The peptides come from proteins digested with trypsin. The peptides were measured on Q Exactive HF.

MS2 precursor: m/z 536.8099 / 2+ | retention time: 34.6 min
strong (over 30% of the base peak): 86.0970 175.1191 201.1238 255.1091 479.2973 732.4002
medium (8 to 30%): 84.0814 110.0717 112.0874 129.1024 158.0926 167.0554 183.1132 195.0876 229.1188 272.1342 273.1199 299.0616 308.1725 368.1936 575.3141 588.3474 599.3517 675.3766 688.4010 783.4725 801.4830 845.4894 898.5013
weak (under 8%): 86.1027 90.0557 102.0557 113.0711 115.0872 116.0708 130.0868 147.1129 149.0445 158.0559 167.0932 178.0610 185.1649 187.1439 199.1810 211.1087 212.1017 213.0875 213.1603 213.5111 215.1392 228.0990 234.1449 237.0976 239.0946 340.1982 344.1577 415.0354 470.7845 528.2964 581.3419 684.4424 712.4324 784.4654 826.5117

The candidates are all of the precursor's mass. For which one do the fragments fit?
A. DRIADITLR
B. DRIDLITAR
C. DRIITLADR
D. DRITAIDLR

DRIITLADR, option C.

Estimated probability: 0.99
Annotated peaks:
Imm-L/I	86.0970
Imm-R-NH3	112.0874
y1-NH3+	158.0926
y1+	175.1191
IT-CO internal	187.1439
IT internal	215.1392
b2-NH3+	255.1091
b2+	272.1342
y2-NH3+	273.1199
y3-NH3+	344.1577
b3-NH3+	368.1936
y8-NH3++	470.7845
y8++	479.2973
prec-NH3++	528.2964
y5+	575.3141
b5-H2O+	581.3419
b5+	599.3517
a6+	684.4424
y6+	688.4010
b6+	712.4324
b7+	783.4725
y7-NH3+	784.4654
y7+	801.4830
b8+	898.5013
Probably mixed in: EVIGSGGSVIR, 2+, precursor 537.30. Ions: b2+ 229.1188, y6+ 588.3474, y7+ 675.3766, y8+ 732.4002, y9+ 845.4894